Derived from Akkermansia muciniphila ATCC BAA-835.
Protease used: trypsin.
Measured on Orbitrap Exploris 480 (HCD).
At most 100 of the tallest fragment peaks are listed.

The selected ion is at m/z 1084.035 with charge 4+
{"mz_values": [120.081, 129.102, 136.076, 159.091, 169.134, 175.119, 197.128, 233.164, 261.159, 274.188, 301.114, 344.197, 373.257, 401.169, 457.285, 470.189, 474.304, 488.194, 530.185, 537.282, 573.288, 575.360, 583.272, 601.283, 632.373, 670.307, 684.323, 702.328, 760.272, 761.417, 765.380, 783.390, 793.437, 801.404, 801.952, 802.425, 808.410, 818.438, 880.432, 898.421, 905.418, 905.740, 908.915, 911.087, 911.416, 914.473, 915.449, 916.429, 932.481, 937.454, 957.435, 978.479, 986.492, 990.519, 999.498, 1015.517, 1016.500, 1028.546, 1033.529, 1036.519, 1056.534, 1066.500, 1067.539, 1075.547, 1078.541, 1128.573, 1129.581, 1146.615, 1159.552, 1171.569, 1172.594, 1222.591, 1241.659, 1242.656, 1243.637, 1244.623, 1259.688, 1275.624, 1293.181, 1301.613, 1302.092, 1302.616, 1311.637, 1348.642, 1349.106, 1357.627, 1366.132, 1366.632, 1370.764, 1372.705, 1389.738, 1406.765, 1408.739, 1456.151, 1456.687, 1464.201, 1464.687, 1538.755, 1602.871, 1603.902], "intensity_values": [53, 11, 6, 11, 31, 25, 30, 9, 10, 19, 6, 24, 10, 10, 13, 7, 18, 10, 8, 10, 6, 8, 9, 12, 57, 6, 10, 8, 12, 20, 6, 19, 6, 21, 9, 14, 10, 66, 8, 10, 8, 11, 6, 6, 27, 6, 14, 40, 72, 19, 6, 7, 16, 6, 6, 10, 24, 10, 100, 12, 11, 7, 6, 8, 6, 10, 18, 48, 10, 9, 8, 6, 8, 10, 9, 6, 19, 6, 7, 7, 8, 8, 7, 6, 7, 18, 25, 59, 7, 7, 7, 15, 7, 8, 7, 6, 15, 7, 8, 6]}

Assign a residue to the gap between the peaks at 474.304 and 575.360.
The separation is 101.056, consistent with threonine (T) at residue mass 101.048.

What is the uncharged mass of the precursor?
Result 4332.111 Da; calc: (m/z − 1.00728) × 4.

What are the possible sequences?
#1 LGDDSLTVDPNLKDFQNVTEDNGNEPVFLLTNGEGTTVVR | 99%

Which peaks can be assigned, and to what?
- 175.119: y1
- 274.188: y2
- 373.257: y3
- 474.304: y4
- 575.360: y5
- 632.373: y6
- 761.417: y7
- 818.438: y8
- 932.481: y9
- 1033.529: y10
- 1146.615: y11
- 1259.688: y12
- 1406.765: y13
- 1602.871: y15
- 801.952: y15^2
- 1311.637: y36^3
- 401.169: b4
- 488.194: b5
- 601.283: b6
- 702.328: b7
- 801.404: b8
- 916.429: b9
- 986.492: b18^2
- 1301.613: b24^2
- 1366.132: b25^2
- 1464.201: b27^2
- 457.285: y4-17
- 914.473: y9-18
- 915.449: y9-17
- 1015.517: y10-18
- 1016.500: y10-17
- 1129.581: y11-17
- 1242.656: y12-17
- 1389.738: y13-17
- 793.437: y15-17^2
- 1172.594: y22-18^2
- 1538.755: y28-17^2
- 470.189: b5-18
- 583.272: b6-18
- 684.323: b7-18
- 783.390: b8-18
- 898.421: b9-18
- 1222.591: b12-18
- 1357.627: b25-17^2
- 573.288: a6
- 169.134: int(PV-28)
- 197.128: int(PV)
- 233.164: int(FL-28)
- 261.159: int(FL)
- 301.114: int(GNE)
- 344.197: int(PVF)
- 120.081: immonium F
- 1366.632: b25^2 iso1